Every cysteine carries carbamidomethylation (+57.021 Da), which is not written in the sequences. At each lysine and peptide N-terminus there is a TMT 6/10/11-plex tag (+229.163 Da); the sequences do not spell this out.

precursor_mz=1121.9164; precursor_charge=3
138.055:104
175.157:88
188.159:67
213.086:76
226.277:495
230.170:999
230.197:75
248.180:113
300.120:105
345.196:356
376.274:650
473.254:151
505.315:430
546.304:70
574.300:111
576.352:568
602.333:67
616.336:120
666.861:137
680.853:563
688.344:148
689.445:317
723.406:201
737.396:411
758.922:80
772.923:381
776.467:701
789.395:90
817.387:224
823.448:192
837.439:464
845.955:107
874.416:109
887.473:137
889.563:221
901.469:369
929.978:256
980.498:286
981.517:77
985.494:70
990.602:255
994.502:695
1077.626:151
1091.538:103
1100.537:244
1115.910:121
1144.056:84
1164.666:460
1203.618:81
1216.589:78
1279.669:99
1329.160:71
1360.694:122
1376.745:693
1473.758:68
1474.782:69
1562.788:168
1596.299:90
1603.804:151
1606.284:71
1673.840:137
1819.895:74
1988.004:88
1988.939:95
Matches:
- DQTNEGKELAEQGEPDSSTLSLAEK (prob. 99%)
Calculated monoisotopic mass: 3362.7298 Da
Share of listed intensity explained: 80%
Protein match: Supervillin (SVIL, O95425)
Location: 794-818
Organism: Homo sapiens
Measured neutral mass: 3362.727 Da
Order taken from the database: none
Fragment assignments:
mz,ion
213.086,int(PD)
230.170,whole tag
300.120,int(PDS)
345.196,b1
376.274,y1
473.254,b2
505.315,y2
546.304,a3
574.300,b3
576.352,y3
616.336,b7 2+
680.853,b8 2+
688.344,b4
689.445,y4
737.396,b9 2+
772.923,b10 2+
776.467,y5
789.395,a5
817.387,b5
837.439,b11 2+
874.416,b6
889.563,y6
901.469,b12 2+
929.978,b13 2+
985.494,b14-H2O 2+
990.602,y7
994.502,b14 2+
1077.626,y8
1091.538,b16-H2O 2+
1100.537,b16 2+
1115.910,parent-H2O 3+
1144.056,b17 2+
1164.666,y9
1279.669,y10
1329.160,b21-H2O 2+
1360.694,b8
1376.745,y11
1562.788,y13
1673.840,y14-NH3
1819.895,y15
1988.004,b14

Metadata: The sample originates from Homo sapiens. Conditions of this sample: strain: SaOS-2; material: osteosarcoma cells; tmt mix: MST4 overexpression and empty vector control, three replicates each. The protease here was trypsin. Recorded with HCD fragmentation (instrument: Orbitrap Fusion).